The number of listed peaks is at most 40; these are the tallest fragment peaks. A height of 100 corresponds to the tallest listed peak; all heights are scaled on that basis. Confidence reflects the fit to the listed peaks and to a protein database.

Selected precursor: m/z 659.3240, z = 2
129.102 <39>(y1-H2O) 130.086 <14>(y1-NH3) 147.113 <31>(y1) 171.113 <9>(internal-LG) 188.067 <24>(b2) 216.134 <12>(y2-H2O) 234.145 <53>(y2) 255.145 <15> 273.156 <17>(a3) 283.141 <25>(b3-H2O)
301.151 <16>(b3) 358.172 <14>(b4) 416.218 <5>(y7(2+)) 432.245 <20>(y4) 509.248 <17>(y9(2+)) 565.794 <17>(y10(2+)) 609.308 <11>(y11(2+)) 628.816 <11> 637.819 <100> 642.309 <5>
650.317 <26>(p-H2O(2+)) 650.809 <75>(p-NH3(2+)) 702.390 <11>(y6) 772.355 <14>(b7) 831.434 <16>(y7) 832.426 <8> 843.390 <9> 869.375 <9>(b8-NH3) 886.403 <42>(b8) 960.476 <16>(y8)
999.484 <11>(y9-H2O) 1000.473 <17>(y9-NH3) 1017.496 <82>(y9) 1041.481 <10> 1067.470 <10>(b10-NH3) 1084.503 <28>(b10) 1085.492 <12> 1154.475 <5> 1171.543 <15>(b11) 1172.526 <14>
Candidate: [Carbamyl]-GSLGEERNPTSK
Est. probability: 0.99
Close rivals: none
PTMs: carbamylation on the N-terminus | Formula: C52H88N18O22 | Precursor error: +1.1 ppm | Share of listed intensity explained: 79% | Protein match: Protein polybromo-1 (PBRM1, Q86U86) | Position in protein: 318-329 | Species: Homo sapiens | Measured neutral mass: 1316.633 Da | Residues whose order the peaks leave open: P9-T10

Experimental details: The sample is from Homo sapiens. Recorded for this sample: strain: U2OS; treatment: hydroxyurea; time: 24 h; extract: His10-SUMO-2 conjugate purification (denaturing). Proteins were digested with trypsin. The fragmentation method was HCD.